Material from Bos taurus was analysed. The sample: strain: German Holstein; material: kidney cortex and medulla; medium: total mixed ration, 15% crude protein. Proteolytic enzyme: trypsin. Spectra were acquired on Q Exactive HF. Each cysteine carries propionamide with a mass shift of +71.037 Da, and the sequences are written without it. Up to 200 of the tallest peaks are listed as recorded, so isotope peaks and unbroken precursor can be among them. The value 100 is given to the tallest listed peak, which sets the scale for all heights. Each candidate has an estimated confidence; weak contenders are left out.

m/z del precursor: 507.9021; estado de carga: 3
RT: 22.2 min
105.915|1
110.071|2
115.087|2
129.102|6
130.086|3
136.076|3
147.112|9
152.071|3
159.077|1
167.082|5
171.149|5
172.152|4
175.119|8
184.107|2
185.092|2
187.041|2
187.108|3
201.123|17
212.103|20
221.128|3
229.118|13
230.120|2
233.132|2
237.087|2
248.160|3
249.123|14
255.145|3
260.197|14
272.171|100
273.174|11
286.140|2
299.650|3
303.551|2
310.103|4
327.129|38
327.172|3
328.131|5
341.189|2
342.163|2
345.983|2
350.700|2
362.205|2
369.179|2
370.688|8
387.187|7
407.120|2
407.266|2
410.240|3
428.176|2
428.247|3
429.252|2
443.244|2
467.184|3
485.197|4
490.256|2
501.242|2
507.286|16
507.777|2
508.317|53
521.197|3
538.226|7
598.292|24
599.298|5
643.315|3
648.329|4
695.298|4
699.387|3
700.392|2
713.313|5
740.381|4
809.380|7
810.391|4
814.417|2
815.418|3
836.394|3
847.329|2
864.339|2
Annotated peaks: 159.077 = int GT, 175.119 = y1, 184.107 = int PN-CO, 201.123 = a2, 212.103 = int PN, 229.118 = b2, 230.120 = b2 M+1, 255.145 = y2-NH3, 272.171 = y2, 273.174 = y2 M+1, 286.140 = b3, 299.650 = y5²⁺, 327.129 = int PND, 328.131 = int PND M+1, 369.179 = b4-H2O, 387.187 = b4, 428.176 = int TPND, 501.242 = y4, 538.226 = int PNDPN, 695.298 = b7-H2O, 713.313 = b7
Best match: VEGTPNDPNPNDPR, probability 99%
Mass error: -0.7 ppm
Matched intensity: 48%
Bond coverage: 8 of 13
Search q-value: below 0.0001
Observed mass: 1520.684 Da
Order not fixed by the main ion series: V1-E2, P5-D7, P8-N9, N11-D12